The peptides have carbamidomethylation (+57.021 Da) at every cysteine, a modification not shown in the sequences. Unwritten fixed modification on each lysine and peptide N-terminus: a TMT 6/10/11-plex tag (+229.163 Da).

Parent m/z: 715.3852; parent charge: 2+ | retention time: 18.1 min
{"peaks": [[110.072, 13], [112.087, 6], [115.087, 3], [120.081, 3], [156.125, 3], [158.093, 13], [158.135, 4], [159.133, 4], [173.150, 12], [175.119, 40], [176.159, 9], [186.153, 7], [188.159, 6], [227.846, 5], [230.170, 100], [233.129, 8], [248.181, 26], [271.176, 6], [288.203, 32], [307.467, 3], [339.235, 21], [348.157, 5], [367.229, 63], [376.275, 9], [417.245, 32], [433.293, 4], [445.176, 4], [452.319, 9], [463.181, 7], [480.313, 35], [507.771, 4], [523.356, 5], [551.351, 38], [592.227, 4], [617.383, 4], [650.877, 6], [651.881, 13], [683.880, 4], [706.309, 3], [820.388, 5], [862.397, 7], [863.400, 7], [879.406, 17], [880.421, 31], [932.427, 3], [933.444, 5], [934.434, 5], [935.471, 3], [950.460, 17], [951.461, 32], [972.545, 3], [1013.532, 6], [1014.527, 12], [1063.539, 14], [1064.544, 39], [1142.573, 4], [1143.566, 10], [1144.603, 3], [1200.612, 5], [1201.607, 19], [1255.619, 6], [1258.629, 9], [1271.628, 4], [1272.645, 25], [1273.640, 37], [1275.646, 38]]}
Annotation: cleaved tag (230.170), b1 (367.229), y1 (175.119), b3 (551.351), b2 (480.313), y3 (417.245), y2 (288.203), a1 (339.235), y8 (950.460), y9 (1063.539), imm(H) (110.072), y1-NH3 (158.093), a2 (452.319), y7-NH3 13C (863.400), y7-NH3 (862.397), internal-PYSD (463.181), y2-NH3 (271.176), imm(R-NH3) (112.087), b7 (1013.532), a3 (523.356), internal-PYS (348.157), internal-PYSDE (592.227), b8 (1142.573)
Proposed peptides: {"HLAPYSDELR": "high"}
PTMs: only the fixed ones | Chemical formula: C61[13C]4H101N16[15N]O19 | Calculated monoisotopic mass: 1428.7564 Da | Share of listed intensity explained: 52% | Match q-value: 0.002 | Protein: Apolipoprotein A-I (APOA1, P02647) | Protein positions: 186-195 | Species: Homo sapiens | Order not fixed by the main ion series: P4-D7

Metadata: This sample is of Homo sapiens origin. Peptides were generated by digestion with trypsin. Acquired on Orbitrap Exploris 480 with HCD.